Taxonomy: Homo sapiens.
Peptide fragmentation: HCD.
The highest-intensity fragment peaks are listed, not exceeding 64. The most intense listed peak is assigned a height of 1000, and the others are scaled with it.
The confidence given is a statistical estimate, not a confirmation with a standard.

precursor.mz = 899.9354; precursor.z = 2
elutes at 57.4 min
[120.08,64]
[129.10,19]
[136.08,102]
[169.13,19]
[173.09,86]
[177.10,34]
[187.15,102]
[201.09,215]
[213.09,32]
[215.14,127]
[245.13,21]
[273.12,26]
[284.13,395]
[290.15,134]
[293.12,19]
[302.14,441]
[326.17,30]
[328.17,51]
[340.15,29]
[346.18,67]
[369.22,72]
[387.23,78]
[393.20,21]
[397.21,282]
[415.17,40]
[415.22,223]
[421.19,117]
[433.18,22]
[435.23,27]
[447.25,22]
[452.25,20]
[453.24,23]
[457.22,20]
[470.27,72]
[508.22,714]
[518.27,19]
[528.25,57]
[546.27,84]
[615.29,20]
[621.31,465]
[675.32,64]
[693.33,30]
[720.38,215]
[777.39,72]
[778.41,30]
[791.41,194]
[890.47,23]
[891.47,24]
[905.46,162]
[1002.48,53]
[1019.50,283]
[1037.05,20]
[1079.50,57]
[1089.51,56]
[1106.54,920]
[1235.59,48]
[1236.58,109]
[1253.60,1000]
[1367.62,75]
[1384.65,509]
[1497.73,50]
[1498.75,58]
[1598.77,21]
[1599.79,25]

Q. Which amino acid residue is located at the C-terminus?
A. The residue is aspartate (D).

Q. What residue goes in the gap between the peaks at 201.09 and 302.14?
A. Here the gap is 101.05, a match for threonine (T) with its residue mass of 101.05.

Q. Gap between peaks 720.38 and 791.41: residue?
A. The difference is 71.03, which corresponds to alanine (A), residue mass 71.04.

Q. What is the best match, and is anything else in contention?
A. AETLMFSNNAVISMRD
Confidence: almost certain, 99%

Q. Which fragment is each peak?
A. y2 (290.15), y3 (421.19), y4 (508.22), y5 (621.31), y6 (720.38), y7 (791.41), y8 (905.46), y9 (1019.50), y10 (1106.54), y11 (1253.60), y12 (1384.65), y13 (1497.73), y14 (1598.77), b2 (201.09), b3 (302.14), b4 (415.22), b5 (546.27), b6 (693.33), b10 (1079.50), y2-NH3 (273.12), y9-NH3 (1002.48), y10-NH3 (1089.51), y11-H2O (1235.59), y11-NH3 (1236.58), y12-NH3 (1367.62), b3-H2O (284.13), b4-H2O (397.21), b5-H2O (528.25), b6-H2O (675.32), a2 (173.09), a4 (387.23), a5 (518.27), int TL-CO (187.15), int TL (215.14), int LM (245.13), int TLM-H2O (328.17), int TLM (346.18), F immonium (120.08)

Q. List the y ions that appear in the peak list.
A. y2, y3, y4, y5, y6, y7, y8, y9, y10, y11, y12, y13 and y14.

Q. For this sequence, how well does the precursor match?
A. The m/z calculates to 899.9268, so the error is +9.6 ppm.